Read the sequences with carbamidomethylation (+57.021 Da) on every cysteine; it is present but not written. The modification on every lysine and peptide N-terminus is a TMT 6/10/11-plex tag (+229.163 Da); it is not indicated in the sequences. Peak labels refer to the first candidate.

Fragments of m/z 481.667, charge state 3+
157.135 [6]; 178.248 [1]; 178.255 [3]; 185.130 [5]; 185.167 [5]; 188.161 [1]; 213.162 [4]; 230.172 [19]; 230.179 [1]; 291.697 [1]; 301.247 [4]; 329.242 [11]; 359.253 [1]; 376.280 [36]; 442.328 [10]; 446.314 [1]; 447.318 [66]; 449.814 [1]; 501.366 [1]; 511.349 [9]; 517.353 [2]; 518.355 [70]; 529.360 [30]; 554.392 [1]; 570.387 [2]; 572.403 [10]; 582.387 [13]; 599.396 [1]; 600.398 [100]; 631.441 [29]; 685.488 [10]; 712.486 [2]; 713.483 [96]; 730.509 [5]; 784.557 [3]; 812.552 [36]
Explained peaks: y1 = 376.280, y2 = 447.318, y3 = 518.355, y4 = 631.441, y5 = 730.509, b1 = 329.242, b2 = 442.328, b3 = 529.360, b4 = 600.398, b5 = 713.483, b6 = 812.552, y1-NH3 = 359.253, b3-H2O = 511.349, b4-H2O = 582.387, a1 = 301.247, a3 = 501.366, a4 = 572.403, a5 = 685.488, a6 = 784.557, internal AI-CO = 157.135, internal AI = 185.130, internal IV-CO = 185.167, internal IV = 213.162, whole tag = 230.172
Ranking: {"VLSAIVLAAK": "99%"}
PTMs: only the fixed ones
Source protein: Putative ComF operon protein (Dhaf_3069, B8G031)
Neutral mass: 1441.979 Da
Order not shown by the fragments: none

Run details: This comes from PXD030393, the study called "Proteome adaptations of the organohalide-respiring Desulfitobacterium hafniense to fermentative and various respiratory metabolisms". The sample derives from Desulfitobacterium hafniense DCB-2. Sample details: strain: DCB-2; material: cells; extract: OFF-Gel peptide fraction; fraction: 12. Digested with trypsin. Run on Orbitrap Fusion Lumos, fragmented with HCD.